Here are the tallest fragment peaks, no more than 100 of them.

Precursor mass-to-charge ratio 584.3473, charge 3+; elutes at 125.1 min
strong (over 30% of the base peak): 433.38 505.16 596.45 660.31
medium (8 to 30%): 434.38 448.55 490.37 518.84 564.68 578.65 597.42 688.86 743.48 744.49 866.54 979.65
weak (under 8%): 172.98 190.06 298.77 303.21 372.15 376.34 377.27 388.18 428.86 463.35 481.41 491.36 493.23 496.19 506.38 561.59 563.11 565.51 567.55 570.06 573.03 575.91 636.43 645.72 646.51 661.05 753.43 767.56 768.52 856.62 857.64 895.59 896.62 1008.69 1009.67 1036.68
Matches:
#1 [TMT6plex]-HLSSLQLFYGK[TMT6plex] (99%)
PTMs: a TMT 6/10/11-plex tag on the N-terminus and a TMT 6/10/11-plex tag on K11 | Chemical formula: C77[13C]8H133N17[15N]2O20 | Calculated mass: 1750.0183 Da | Precursor mass error: +1.0 ppm | Explained intensity: 58% | Protein match: Sodium channel modifier 1 (SCNM1, Q9BWG6) | Neutral mass: 1750.020 Da | Residues whose order the peaks leave open: H1-L5
Assignments: 376.34 y1; 433.38 y2; 596.45 y3; 743.48 y4; 856.62 y5; 493.23 y6++; 767.56 b5; 895.59 b6; 448.55 b6++; 1008.69 b7; 505.16 b7++; 660.31 b9++; 688.86 b10++; 377.27 y1 iso1; 434.38 y2 iso1

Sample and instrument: The sample analysed here came from Homo sapiens. Recorded for this sample: run type: fraction series; strain: Jurkat; material: cells; health: T-cell acute lymphoblastic leukemia cell line; time: 4 hours; tmt channels: vehicle (DMSO) x3, ALV1 1 µM, ALV2 1 µM; fraction: 16. Proteolysis: trypsin. For these measurements the instrument was Orbitrap Fusion Lumos and fragmentation was done by CID. The fragment scans are low resolution (about ±0.5 m/z).